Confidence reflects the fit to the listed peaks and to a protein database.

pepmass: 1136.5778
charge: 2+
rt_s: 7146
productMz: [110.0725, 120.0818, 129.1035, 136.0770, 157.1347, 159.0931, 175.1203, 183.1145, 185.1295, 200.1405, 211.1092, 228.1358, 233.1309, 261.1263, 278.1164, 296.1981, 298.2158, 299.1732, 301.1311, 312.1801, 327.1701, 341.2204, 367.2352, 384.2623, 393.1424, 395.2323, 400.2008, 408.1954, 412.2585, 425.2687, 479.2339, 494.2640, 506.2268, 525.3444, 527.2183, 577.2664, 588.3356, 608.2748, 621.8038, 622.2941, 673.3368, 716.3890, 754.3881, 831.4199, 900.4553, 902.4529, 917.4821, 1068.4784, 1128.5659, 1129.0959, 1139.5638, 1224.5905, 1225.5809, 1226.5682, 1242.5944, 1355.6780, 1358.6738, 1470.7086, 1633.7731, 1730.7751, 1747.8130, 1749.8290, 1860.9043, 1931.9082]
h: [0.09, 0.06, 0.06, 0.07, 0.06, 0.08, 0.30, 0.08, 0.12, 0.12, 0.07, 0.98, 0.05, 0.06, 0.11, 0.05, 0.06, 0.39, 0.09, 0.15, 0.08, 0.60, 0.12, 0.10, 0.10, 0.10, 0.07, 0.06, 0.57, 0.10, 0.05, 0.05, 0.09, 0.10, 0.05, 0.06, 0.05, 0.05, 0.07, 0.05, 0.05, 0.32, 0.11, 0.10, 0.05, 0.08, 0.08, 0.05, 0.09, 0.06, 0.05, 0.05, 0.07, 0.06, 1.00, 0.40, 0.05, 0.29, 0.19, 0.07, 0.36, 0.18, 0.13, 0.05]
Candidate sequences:
- INLAINYDLPNEADQYLHR (confident)
Mass error: +5.6 ppm | Matched intensity: 80% | Cleavages seen: 15 of 18 | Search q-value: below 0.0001 | From protein: ATP-dependent RNA helicase SUB2 (SUB2, A0A1D8PKZ3) | Protein positions: 362-380 | Protein's organism: Candida albicans | Precursor neutral mass: 2271.141 Da
Peak labels:
- 175.12: y1
- 312.18: y2
- 425.27: y3
- 588.34: y4
- 716.39: y5
- 831.42: y6
- 902.45: y7
- 1242.59: y10
- 621.80: y10++
- 1355.68: y11
- 1470.71: y12
- 1633.77: y13
- 1747.81: y14
- 1860.90: y15
- 228.14: b2
- 341.22: b3
- 412.26: b4
- 525.34: b5
- 917.48: b8
- 1224.59: y10-H2O
- 1225.58: y10-NH3
- 1730.78: y14-NH3
- 211.11: b2-NH3
- 395.23: b4-NH3
- 900.46: b8-NH3
- 200.14: a2
- 384.26: a4
- 157.13: internal-LA-CO
- 185.13: internal-LA
- 278.12: internal-NY
- 298.22: internal-LAI
- 299.17: internal-NLA
- 393.14: internal-NYD
- 506.23: internal-INYD
- 110.07: imm. H
- 136.08: imm. Y

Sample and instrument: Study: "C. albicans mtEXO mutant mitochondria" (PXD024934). The sample is from Candida albicans. The sample: material: isolated mitochondria; extract: FASP trypsin digest. enzyme=trypsin. Spectra from LTQ Orbitrap Elite, fragmentation method HCD.